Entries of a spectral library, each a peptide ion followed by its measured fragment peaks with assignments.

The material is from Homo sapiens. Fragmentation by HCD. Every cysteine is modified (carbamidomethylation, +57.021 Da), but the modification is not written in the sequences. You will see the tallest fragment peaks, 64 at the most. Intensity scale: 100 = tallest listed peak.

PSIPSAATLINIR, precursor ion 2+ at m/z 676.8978
101.07	8	?
102.06	6	?
110.07	25	?
120.08	32	?
127.09	6	?
129.10	31	?
130.09	12	?
136.08	37	?
141.10	12	?
147.11	22	?
157.10	17	a2
158.09	5	y1-NH3
159.09	8	?
159.11	7	?
167.08	48	b2-H2O
169.10	14	?
171.11	8	?
173.13	6	?
175.12	22	y1
183.11	5	?
183.15	18	?
185.09	61	b2
185.13	4	?
185.16	6	?
186.12	31	?
187.11	6	?
197.09	5	?
201.12	9	?
211.14	21	?
213.12	5	?
214.12	21	?
217.14	5	?
226.16	6	?
235.12	8	?
238.12	6	int. PSA-H2O
244.17	17	?
255.17	37	?
256.13	8	int. PSA
260.20	12	?
263.14	5	?
280.17	19	b3-H2O
298.18	8	b3
315.17	8	?
324.23	7	?
393.25	5	?
418.24	17	?
423.26	11	?
448.22	8	?
488.26	5	?
528.31	7	y10++
547.29	6	?
630.33	9	?
674.33	5	?
694.32	5	?
729.47	8	y6
743.41	7	?
800.50	9	y7
847.50	7	?
871.54	9	y8
911.51	9	?
958.57	14	y9
975.50	6	?
1055.62	100	y10
1057.61	5	?
Confidence: 0.99

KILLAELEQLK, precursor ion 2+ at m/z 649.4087
101.07	11	imm Q
101.11	8	a1
102.06	10	imm E
110.07	25	?
120.08	32	?
129.07	2	?
129.10	100	y1-H2O
130.09	6	y1-NH3
136.08	21	?
137.10	5	?
137.12	18	?
143.12	5	?
147.11	14	y1
155.13	7	?
157.13	7	?
159.09	6	?
173.09	2	?
173.13	8	?
175.12	8	?
177.10	2	?
185.13	13	?
185.17	4	?
187.14	2	?
197.13	3	?
197.16	21	?
199.18	9	?
201.12	9	?
214.19	6	a2
224.18	2	b2-H2O
225.16	2	b2-NH3
227.18	8	?
229.12	8	?
231.10	2	?
242.19	11	b2
243.13	2	?
249.10	2	?
251.15	9	?
258.11	2	?
260.20	5	y2
300.15	3	?
320.14	3	?
338.24	4	b3-NH3
355.27	9	b3
388.26	6	y3
440.36	5	a4
468.35	9	b4
512.30	3	?
517.30	2	y4
536.29	5	?
563.33	6	?
574.29	2	?
628.80	6	?
631.32	2	?
632.31	2	?
634.33	2	?
640.90	5	parent-NH3++
754.42	2	?
755.43	5	?
759.42	11	y6
830.46	30	y7
943.55	23	y8
1038.62	2	b9
1056.63	42	y9
1169.71	11	y10
Confidence: 0.99

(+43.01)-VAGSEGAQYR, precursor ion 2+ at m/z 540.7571
129.07	3	int. AG
129.10	5	?
136.08	28	imm Y
143.08	49	b1
143.12	9	?
147.11	5	?
157.13	4	?
158.09	4	y1-NH3
161.07	4	?
171.11	8	?
175.12	24	y1
189.09	3	?
193.10	4	?
198.09	3	int. AGS-H2O
199.07	4	?
214.12	20	b2
216.10	8	int. AGS
221.09	7	?
228.13	5	?
234.14	3	?
244.17	4	?
256.09	6	?
257.12	3	int. GAQ
271.14	10	b3
274.16	5	?
297.16	3	?
321.16	7	y2-NH3
323.13	3	?
327.13	5	?
338.18	13	y2
340.16	4	b4-H2O
340.20	3	?
384.15	4	?
396.68	3	y7-H2O++
402.16	3	?
425.20	5	y8-H2O++
432.19	3	?
449.21	6	y3-NH3
455.19	3	?
466.24	9	y3
472.25	4	?
537.28	12	y4
573.30	3	?
577.27	3	y5-NH3
586.29	7	?
594.30	73	y5
612.31	7	?
630.32	12	?
705.33	6	y6-H2O
723.34	29	y6
728.30	3	?
761.36	4	?
774.36	9	?
776.39	3	?
777.39	5	?
792.37	3	y7-H2O
800.38	5	?
810.37	25	y7
818.38	9	?
849.38	12	y8-H2O
850.37	4	y8-NH3
867.40	69	y8
920.42	12	y9-H2O
938.43	100	y9
Confidence: 0.99

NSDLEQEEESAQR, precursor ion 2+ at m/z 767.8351
157.06	3	?
174.09	18	a2
175.12	32	y1
184.07	4	b2-H2O
185.06	3	b2-NH3
202.08	80	b2
209.62	3	?
229.12	3	int. DL
243.13	6	int. LE
258.11	3	int. EQ
294.95	6	?
299.10	7	b3-H2O
300.08	4	b3-NH3
302.00	3	?
303.18	26	y2
304.16	3	?
316.15	3	int. SDL
317.11	68	b3
374.21	27	y3
383.19	3	?
385.17	4	?
385.78	3	?
387.16	3	?
396.87	6	?
396.92	5	?
402.20	14	a4
413.17	6	b4-NH3
430.20	58	b4
461.19	5	?
461.25	68	y4
487.21	4	?
542.21	13	b5-NH3
559.24	54	b5
590.29	48	y5
646.81	5	?
649.35	4	?
667.30	7	y11++
670.27	5	b6-NH3
687.29	15	b6
702.31	6	y6-NH3
710.81	6	y12++
719.33	59	y6
741.80	5	?
750.34	4	?
750.82	5	?
757.87	4	?
758.83	51	parent-H2O++
759.33	63	parent-NH3++
760.32	5	?
799.31	6	b7-NH3
816.33	19	b7
848.37	68	y7
928.36	5	b8-NH3
945.39	8	b8
959.42	7	y8-NH3
976.43	98	y8
1057.43	5	?
1074.42	19	b9
1087.46	14	y9-H2O
1105.48	100	y9
1214.48	5	b11-H2O
1218.57	37	y10
1219.56	14	?
1333.59	23	y11
Confidence: 0.99

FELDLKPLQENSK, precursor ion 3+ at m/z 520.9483
120.08	88	imm F
129.10	60	y1-H2O
133.09	8	?
147.11	5	y1
149.05	6	?
167.06	14	?
168.06	3	?
175.12	6	?
177.11	3	?
186.09	9	?
197.13	3	?
201.12	6	int. LD-CO
215.14	4	?
223.06	4	?
229.12	9	int. LD
234.14	6	y2
239.10	4	?
242.19	14	int. LK
249.12	65	a2
277.12	34	b2
299.06	39	?
301.06	27	?
326.18	3	?
339.20	7	int. PLQ
340.15	6	int. ELD-H2O
342.20	3	int. LDL
343.21	14	?
344.98	5	?
346.98	6	?
348.19	6	y3
358.16	9	int. ELD
359.03	3	?
360.03	4	?
361.03	4	?
408.22	7	y7++
415.04	3	?
416.04	9	?
417.03	11	?
448.74	4	?
468.25	4	int. PLQE
472.26	14	y8++
477.23	8	y4
528.81	15	y9++
560.22	4	?
570.34	7	?
582.29	3	int. PLQEN
586.32	12	y10++
596.34	10	?
605.28	7	?
642.86	30	y11++
673.30	5	?
685.36	8	?
698.38	6	y12-H2O++
707.39	11	y12++
718.38	6	y6
761.42	3	?
772.38	6	?
797.42	6	y7-H2O
798.40	10	y7-NH3
805.45	5	?
815.43	100	y7
849.47	5	?
893.49	4	?
943.52	7	y8
Confidence: 0.99